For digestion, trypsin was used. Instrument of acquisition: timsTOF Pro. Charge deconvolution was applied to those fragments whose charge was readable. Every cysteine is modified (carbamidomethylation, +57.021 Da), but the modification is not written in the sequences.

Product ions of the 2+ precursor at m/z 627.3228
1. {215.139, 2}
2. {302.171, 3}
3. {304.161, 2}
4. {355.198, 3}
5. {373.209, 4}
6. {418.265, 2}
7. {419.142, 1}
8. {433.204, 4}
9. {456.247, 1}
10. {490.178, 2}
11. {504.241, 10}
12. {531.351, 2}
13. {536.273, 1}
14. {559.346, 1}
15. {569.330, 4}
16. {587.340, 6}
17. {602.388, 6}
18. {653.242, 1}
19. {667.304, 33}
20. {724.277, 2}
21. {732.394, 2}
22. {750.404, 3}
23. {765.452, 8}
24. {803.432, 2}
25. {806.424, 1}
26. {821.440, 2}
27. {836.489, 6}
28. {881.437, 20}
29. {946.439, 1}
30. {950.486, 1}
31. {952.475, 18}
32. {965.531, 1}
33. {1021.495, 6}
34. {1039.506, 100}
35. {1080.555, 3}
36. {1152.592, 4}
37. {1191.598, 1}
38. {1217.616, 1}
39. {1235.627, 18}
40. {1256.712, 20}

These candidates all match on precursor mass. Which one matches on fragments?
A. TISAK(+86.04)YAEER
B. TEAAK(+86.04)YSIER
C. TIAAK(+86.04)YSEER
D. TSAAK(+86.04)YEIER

Option: A; peptide: TISAK(+86.04)YAEER.

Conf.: probable
Peak identities: 304.161: y2, 433.204: y3, 504.241: y4, 667.304: y5, 881.437: y6, 952.475: y7, 1039.506: y8, 1152.592: y9, 215.139: b2, 302.171: b3, 373.209: b4, 587.340: b5, 750.404: b6, 821.440: b7, 950.486: b8, 1021.495: y8-H2O, 355.198: b4-H2O, 569.330: b5-H2O, 732.394: b6-H2O, 803.432: b7-H2O, 559.346: a5, 536.273: SAK(+86.04)Y internal